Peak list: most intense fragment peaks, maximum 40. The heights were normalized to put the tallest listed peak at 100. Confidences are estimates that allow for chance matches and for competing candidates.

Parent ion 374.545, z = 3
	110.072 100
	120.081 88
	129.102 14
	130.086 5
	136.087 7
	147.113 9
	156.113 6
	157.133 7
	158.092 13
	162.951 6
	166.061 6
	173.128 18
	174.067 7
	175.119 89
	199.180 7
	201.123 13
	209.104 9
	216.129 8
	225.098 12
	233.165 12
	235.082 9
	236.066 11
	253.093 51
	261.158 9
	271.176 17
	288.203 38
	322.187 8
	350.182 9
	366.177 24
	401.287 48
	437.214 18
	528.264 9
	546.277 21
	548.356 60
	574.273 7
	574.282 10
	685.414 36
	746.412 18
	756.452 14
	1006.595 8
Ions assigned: 175.119 y1 | 288.203 y2 | 401.287 y3 | 548.356 y4 | 685.414 y5 | 756.452 y6 | 1006.595 y8 | 253.093 b2 | 366.177 b3 | 437.214 b4 | 574.273 b5 | 158.092 y1-NH3 | 271.176 y2-NH3 | 235.082 b2-H2O | 225.098 a2 | 546.277 a5 | 209.104 internal AH | 233.165 internal FI-CO | 261.158 internal FI | 322.187 internal HIA | 110.072 Imm-H | 120.081 Imm-F
Best candidate: DHIAHFILR
Est. probability: 99%
Not ruled out: nothing close
Modified residues: none
Explained intensity: 80%
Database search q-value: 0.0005
Precursor neutral mass: 1120.613 Da
Order not fixed by the main ion series: none

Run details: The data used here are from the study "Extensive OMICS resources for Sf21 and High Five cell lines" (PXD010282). The study covers Spodoptera frugiperda and Trichoplusia ni. Conditions of this sample: strain: Sf21; material: cells; extract: tryptic peptides, high pH reversed-phase prefractionated; method: MaxQuant Andromeda peak list, HCD FTMS. Proteolysis was carried out with trypsin. These are deconvoluted peaks, so an ion of higher charge, the precursor included, can appear at its 1+ m/z.